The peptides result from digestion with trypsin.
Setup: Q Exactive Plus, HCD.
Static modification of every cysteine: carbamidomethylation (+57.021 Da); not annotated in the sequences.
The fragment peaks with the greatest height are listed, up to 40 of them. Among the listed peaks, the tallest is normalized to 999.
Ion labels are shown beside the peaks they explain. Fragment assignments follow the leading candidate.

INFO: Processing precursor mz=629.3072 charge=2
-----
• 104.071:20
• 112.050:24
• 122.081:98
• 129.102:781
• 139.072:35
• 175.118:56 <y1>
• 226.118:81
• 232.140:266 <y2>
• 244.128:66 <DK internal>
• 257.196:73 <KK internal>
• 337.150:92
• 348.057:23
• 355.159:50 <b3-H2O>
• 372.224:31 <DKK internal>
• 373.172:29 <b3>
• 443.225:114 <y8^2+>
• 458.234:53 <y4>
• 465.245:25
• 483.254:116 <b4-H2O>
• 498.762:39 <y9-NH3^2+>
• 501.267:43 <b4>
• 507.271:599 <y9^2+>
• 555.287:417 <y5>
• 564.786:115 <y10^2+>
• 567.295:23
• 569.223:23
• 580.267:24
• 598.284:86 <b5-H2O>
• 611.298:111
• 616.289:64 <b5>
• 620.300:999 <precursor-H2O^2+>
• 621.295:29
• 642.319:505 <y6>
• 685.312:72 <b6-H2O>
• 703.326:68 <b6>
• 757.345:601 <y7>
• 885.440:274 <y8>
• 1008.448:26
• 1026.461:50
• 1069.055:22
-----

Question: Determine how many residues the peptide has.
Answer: Residues: 11.

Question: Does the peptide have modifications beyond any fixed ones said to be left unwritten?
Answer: No, there is none to report.

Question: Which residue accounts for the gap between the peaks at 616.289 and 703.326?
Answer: Subtraction gives 87.037, which matches the residue mass of serine (S) (87.032).

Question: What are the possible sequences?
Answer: EDKKDSPPEGR (firm)